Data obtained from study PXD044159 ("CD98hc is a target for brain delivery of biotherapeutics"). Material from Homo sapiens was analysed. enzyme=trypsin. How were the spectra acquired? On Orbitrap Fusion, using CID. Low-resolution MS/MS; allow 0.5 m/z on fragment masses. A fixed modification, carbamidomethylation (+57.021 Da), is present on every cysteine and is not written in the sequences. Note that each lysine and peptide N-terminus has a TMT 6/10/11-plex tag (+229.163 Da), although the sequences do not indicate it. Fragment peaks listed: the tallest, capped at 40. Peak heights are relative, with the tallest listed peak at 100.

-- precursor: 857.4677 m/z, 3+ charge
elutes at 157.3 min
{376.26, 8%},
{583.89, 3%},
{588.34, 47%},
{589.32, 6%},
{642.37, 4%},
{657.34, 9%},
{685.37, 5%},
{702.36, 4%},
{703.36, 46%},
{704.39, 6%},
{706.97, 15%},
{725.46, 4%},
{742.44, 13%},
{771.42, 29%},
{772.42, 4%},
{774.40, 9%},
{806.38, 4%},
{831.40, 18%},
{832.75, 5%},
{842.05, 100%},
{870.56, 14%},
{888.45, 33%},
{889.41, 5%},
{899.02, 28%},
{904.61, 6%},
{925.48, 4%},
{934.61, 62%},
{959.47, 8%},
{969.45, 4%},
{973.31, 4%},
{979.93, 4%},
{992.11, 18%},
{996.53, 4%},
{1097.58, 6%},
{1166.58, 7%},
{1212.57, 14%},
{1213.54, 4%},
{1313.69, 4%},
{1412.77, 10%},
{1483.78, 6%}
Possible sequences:
- GLELEPGAGLFVAQAGGADPDK, firm, 99%
Calculated monoisotopic mass: 2569.3794 Da | Mass error: +0.7 ppm | Explained intensity: 91% | Bond coverage: 15 of 21 | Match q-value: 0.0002 | From protein: Collagen alpha-1(XVIII) chain (COL18A1, P39060) | Protein's organism: Homo sapiens | Precursor neutral mass: 2569.381 Da
Identified fragments:
{376.26, 8%} [y1],
{583.89, 3%} [b10++],
{588.34, 47%} [y3],
{589.32, 6%} [y3 iso1],
{642.37, 4%} [b4],
{657.34, 9%} [b11++],
{685.37, 5%} [y4-H2O],
{702.36, 4%} [?],
{703.36, 46%} [y4],
{704.39, 6%} [y4 iso1],
{706.97, 15%} [b12++],
{725.46, 4%} [?],
{742.44, 13%} [b13++],
{771.42, 29%} [b5],
{772.42, 4%} [b5 iso1],
{774.40, 9%} [y5],
{806.38, 4%} [b14++],
{831.40, 18%} [y6],
{832.75, 5%} [?],
{842.05, 100%} [b15++],
{870.56, 14%} [b16++],
{888.45, 33%} [y7],
{889.41, 5%} [y7 iso1],
{899.02, 28%} [b17++],
{904.61, 6%} [?],
{925.48, 4%} [b7],
{934.61, 62%} [b18++],
{959.47, 8%} [y8],
{969.45, 4%} [?],
{973.31, 4%} [?],
{979.93, 4%} [?],
{992.11, 18%} [b19++],
{996.53, 4%} [b8],
{1097.58, 6%} [?],
{1166.58, 7%} [b10],
{1212.57, 14%} [?],
{1213.54, 4%} [?],
{1313.69, 4%} [b11],
{1412.77, 10%} [b12],
{1483.78, 6%} [b13]